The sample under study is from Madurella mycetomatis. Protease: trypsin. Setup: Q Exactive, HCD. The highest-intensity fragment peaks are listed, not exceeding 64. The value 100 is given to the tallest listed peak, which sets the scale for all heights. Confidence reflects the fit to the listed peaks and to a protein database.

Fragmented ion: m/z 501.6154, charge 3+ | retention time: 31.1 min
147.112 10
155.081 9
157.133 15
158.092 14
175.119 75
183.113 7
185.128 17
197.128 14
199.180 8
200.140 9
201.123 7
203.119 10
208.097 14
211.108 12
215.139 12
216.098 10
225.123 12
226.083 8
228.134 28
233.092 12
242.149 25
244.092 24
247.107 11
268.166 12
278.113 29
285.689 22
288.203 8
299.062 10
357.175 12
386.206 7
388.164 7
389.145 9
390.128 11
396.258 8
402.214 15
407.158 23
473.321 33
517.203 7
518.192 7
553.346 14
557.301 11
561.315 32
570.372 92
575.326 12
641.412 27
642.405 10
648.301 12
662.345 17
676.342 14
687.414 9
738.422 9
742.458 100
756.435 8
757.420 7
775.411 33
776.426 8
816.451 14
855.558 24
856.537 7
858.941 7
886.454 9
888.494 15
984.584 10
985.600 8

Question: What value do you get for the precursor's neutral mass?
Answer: Using (m/z − 1.00728) × 3, the mass is 1501.824 Da.

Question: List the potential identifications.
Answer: LQYNEITAPGIKR 99%

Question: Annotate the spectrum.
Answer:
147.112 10 ?
155.081 9 internal PG
157.133 15 ?
158.092 14 y1-NH3
175.119 75 y1
183.113 7 ?
185.128 17 ?
197.128 14 internal IT-H2O
199.180 8 ?
200.140 9 y3-NH3(2+)
201.123 7 ?
203.119 10 ?
208.097 14 ?
211.108 12 ?
215.139 12 internal IT
216.098 10 internal NE-CO
225.123 12 b2-NH3
226.083 8 internal NE-H2O
228.134 28 ?
233.092 12 ?
242.149 25 b2
244.092 24 internal NE
247.107 11 ?
268.166 12 internal PGI
278.113 29 internal YN
285.689 22 y5(2+)
288.203 8 ?
299.062 10 ?
357.175 12 internal NEI
386.206 7 ?
388.164 7 ?
389.145 9 internal YNE-H2O
390.128 11 ?
396.258 8 internal PGIK
402.214 15 ?
407.158 23 internal YNE
473.321 33 y4
517.203 7 ?
518.192 7 ?
553.346 14 y5-NH3
557.301 11 ?
561.315 32 ?
570.372 92 y5
575.326 12 ?
641.412 27 y6
642.405 10 ?
648.301 12 b5
662.345 17 ?
676.342 14 ?
687.414 9 ?
738.422 9 ?
742.458 100 y7
756.435 8 ?
757.420 7 ?
775.411 33 ?
776.426 8 ?
816.451 14 ?
855.558 24 ?
856.537 7 ?
858.941 7 ?
886.454 9 ?
888.494 15 ?
984.584 10 y9
985.600 8 ?

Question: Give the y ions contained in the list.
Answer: y1, y4, y5, y6, y7 and y9.

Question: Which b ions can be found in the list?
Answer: b2 and b5.

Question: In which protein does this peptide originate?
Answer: Ran GTPase-activating protein 1 (MMYC01_202623, A0A175WAI7), residues 288 to 300.

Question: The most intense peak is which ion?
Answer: mz=742.458; ion=y7; description=the last 7 residues (TAPGIKR), charge 1+